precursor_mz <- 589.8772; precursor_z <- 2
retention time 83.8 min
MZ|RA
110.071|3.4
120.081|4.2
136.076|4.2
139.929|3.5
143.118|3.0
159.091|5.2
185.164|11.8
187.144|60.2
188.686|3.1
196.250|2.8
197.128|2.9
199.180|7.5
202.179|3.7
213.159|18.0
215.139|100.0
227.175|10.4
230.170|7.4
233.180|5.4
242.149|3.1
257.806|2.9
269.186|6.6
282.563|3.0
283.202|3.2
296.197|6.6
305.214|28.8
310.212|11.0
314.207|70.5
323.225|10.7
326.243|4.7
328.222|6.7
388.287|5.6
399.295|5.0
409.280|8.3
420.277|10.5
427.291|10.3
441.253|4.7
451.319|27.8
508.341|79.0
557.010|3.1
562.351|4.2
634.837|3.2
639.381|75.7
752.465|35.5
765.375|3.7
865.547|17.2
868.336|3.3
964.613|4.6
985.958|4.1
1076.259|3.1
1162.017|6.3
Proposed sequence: TLVLLMGK[+304.2071]
Certainty: firm
Mods: a TMTpro tag on K8
Theoretical neutral mass: 1177.7429 Da
Backbone bonds with an ion: 6 of 7
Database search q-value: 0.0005
Protein match: Profilin-1 (PFN1, P07737)
Protein positions: 109-116
Taxon: Homo sapiens
Stretches of unproven order: T1-L2
Labelled peaks: 215.139: b2; 508.341: y2; 639.381: y3; 314.207: b3; 187.144: a2; 752.465: y4; 305.214: tag ion; 451.319: y1; 213.159: internal-LV; 865.547: y5; 185.164: internal-LV-CO; 227.175: internal-LL; 427.291: b4; 409.280: b4-H2O; 199.180: internal-LL-CO; 296.197: b3-H2O; 399.295: a4; 326.243: internal-LVL; 964.613: y6; 197.128: b2-H2O

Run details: The sample derives from Homo sapiens. Protein digestion was performed with trypsin. Instrument used: Orbitrap Exploris 480. Fragmentation used: HCD.